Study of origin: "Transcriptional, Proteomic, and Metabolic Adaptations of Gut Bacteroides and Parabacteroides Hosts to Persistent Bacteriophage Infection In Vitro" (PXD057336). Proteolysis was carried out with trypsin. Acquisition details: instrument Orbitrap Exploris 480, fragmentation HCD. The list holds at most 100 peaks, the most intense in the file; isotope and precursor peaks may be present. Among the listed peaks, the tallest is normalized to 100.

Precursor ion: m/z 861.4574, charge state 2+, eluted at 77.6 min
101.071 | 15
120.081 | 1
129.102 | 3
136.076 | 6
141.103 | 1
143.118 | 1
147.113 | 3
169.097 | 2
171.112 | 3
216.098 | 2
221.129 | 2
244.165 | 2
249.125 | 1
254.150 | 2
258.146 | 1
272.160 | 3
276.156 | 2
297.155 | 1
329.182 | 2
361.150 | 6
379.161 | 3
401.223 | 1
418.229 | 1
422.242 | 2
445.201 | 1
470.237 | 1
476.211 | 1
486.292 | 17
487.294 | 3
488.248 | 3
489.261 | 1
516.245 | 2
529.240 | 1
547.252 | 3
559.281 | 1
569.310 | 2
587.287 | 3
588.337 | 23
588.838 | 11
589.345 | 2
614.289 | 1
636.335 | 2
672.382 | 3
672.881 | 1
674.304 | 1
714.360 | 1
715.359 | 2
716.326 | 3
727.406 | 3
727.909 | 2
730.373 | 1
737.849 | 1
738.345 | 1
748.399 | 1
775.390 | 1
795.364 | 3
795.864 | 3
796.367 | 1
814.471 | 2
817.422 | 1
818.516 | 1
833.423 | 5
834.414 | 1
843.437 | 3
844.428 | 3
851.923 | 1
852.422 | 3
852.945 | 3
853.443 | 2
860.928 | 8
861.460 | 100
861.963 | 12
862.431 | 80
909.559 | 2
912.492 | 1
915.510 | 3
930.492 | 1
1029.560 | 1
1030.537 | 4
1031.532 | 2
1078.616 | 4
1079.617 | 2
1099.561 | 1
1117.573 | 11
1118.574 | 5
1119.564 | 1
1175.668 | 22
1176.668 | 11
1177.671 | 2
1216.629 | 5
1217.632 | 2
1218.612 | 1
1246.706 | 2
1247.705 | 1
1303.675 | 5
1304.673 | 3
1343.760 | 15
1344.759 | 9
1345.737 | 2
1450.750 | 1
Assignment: VATFSVSDTGTGIPLEK
Match confidence: strong
Modifications: none
Elemental formula: C76H124N18O27
Monoisotopic mass: 1720.8883 Da
Mass error: +6.9 ppm
Share of listed intensity explained: 20%
Neutral mass: 1720.900 Da
Labelled peaks:
120.081	imm F
129.102	y1-H2O+
143.118	a2+
147.113	y1+
171.112	b2+
216.098	int. GTG
244.165	a3+
254.150	b3-H2O+
258.146	y2-H2O+
272.160	b3+
276.156	y2+
329.182	int. GTGI
401.223	b4-H2O+
486.292	y4+
487.294	y4+ M+1
488.248	b5-H2O+
559.281	y11++
814.471	y8+
852.945	precursor-NH3++
853.443	precursor-NH3++ M+1
915.510	y9+
1030.537	y10+
1031.532	y10+ M+1
1099.561	y11-H2O+
1117.573	y11+
1118.574	y11+ M+1
1216.629	y12+
1217.632	y12+ M+1
1218.612	b13-H2O+
1303.675	y13+
1304.673	y13+ M+1
1450.750	y14+
Further peaks fit a co-eluting peptide: YSQPAPPYTTVASIVK [z=2] - b3+ 379.161, b4+ 476.211, b5+ 547.252, y10+ 1078.616, y11+ 1175.668, y12+ 1246.706, y13+ 1343.760